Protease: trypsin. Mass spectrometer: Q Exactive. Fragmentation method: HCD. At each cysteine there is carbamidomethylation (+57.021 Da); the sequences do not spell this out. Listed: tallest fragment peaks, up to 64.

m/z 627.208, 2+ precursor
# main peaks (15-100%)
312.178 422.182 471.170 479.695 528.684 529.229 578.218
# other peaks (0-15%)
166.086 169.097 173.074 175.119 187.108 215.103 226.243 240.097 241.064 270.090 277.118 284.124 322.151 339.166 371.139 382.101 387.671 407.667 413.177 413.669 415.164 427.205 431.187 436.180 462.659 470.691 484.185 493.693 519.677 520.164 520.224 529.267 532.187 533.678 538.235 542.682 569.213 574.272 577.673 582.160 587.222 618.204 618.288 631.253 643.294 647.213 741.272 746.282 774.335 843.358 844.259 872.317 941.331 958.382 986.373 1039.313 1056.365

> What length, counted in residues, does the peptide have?
9 residues.

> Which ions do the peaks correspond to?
{"175.12": "y1", "312.18": "y2", "427.21": "y3", "574.27": "y4", "741.27": "y5", "371.14": "y5(2+)", "872.32": "y6", "1039.31": "y7", "520.16": "y7(2+)", "577.67": "y8(2+)", "215.10": "b2", "382.10": "b3", "643.29": "y5-H3PO4", "322.15": "y5-H3PO4(2+)", "774.34": "y6-H3PO4", "387.67": "y6-H3PO4(2+)", "941.33": "y7-H3PO4", "471.17": "y7-H3PO4(2+)", "1056.37": "y8-H3PO4", "528.68": "y8-H3PO4(2+)", "284.12": "b3-H3PO4", "415.16": "b4-H3PO4", "582.16": "b5-H3PO4", "844.26": "b7-H3PO4", "187.11": "a2", "578.22": "prec-H3PO4(2+)", "618.20": "prec-H2O(2+)"}

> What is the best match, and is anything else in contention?
VDS(ph)MS(ph)FDHR
Estimated probability: 99%